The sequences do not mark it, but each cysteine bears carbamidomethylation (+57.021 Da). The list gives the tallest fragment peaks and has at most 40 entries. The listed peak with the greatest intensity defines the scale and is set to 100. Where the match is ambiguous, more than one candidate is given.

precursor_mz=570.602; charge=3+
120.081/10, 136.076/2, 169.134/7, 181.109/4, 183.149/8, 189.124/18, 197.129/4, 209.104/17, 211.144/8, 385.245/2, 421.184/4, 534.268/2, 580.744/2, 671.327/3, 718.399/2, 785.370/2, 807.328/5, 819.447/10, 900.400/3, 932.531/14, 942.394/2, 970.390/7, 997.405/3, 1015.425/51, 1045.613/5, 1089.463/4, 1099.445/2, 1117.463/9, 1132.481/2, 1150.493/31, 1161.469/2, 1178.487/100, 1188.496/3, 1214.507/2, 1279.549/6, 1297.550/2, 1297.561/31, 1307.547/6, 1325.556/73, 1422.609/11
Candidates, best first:
#1 HAPDIHNDDYFPVLG [0.99]
Elemental formula: C78H108N20O24; Matched intensity: 81%; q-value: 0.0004; Specificity: one end was not made by the enzyme
Identified fragments:
120.081	imm F
136.076	imm Y
169.134	PV-CO internal
181.109	a2
189.124	y2
197.129	PV internal
209.104	b2
385.245	y4
421.184	b4
534.268	b5
580.744	b10-H2O 2+
671.327	b6
785.370	b7
900.400	b8
997.405	b9-H2O
1015.425	b9
1150.493	a10
1161.469	b10-NH3
1178.487	b10
1297.561	a11
1307.547	b11-H2O
1325.556	b11
1422.609	b12

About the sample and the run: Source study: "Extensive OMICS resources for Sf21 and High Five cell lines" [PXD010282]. The study's record names Spodoptera frugiperda and Trichoplusia ni. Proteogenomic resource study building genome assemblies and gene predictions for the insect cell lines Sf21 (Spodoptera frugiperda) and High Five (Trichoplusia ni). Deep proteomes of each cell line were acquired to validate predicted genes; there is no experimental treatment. Experimental condition: strain: High Five; material: cells; extract: tryptic peptides, high pH reversed-phase prefractionated; method: MaxQuant Andromeda peak list, HCD FTMS. Proteolysis: trypsin. Fragments with a clear isotope pattern were recalculated as singly charged ions.